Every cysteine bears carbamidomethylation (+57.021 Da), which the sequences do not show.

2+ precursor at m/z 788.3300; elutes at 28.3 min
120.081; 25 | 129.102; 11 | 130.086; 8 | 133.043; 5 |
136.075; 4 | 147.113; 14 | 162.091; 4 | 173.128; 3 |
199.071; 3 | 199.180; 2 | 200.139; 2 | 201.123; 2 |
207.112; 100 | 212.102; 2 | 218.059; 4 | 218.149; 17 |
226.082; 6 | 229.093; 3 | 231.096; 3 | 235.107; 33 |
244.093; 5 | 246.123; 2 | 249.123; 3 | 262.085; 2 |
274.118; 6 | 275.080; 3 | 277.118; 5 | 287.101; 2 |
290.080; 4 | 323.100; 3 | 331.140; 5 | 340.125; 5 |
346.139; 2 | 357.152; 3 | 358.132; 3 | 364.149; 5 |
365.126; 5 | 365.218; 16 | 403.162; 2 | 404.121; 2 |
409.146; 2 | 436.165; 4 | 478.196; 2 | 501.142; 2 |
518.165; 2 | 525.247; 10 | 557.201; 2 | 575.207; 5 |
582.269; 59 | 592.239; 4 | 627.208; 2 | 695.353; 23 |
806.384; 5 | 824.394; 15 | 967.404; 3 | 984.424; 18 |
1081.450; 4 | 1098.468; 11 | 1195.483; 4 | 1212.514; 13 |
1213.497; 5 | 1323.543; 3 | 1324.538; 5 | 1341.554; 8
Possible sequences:
#1 SFENNCEIGCFAK: almost certain, 99%
Theoretical neutral mass: 1574.6494 Da; Precursor error: -2.5 ppm; Order taken from the database: S1-F2
Interpreted peaks: immonium F 120.08 | y1-18 129.10 | y1-17 130.09 | immonium C(cam) 133.04 | y1 147.11 | y2-18 200.14 | y2-17 201.12 | a2 207.11 | internal GC 218.06 | y2 218.15 | internal EN-18 226.08 | internal NN 229.09 | b2 235.11 | internal EN 244.09 | internal FE-28 249.12 | internal CE-28 262.09 | internal NC 275.08 | internal FE 277.12 | internal CE 290.08 | internal IGC 331.14 | internal ENN-18 340.13 | b3-18 346.14 | internal ENN 358.13 | b3 364.15 | internal GCF 365.13 | y3 365.22 | internal CEI 403.16 | internal NCE 404.12 | internal GCFA 436.17 | b4 478.20 | internal ENNC 518.17 | y4 525.25 | b5-17 575.21 | y5 582.27 | b5 592.24 | y6 695.35 | y7-18 806.38 | y7 824.39 | y8-17 967.40 | y8 984.42 | y9-17 1081.45 | y9 1098.47 | y10-17 1195.48 | y10 1212.51 | y11-18 1323.54 | y11-17 1324.54 | y11 1341.55

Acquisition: The sample was prepared from Homo sapiens. Experimental condition: material: urine; clinical group: healthy; extract: protein fraction (ultrafiltration retentate, digested); fraction: fraction 3-5; method: LC-MS/MS, Q Exactive. Fragmentation method: HCD.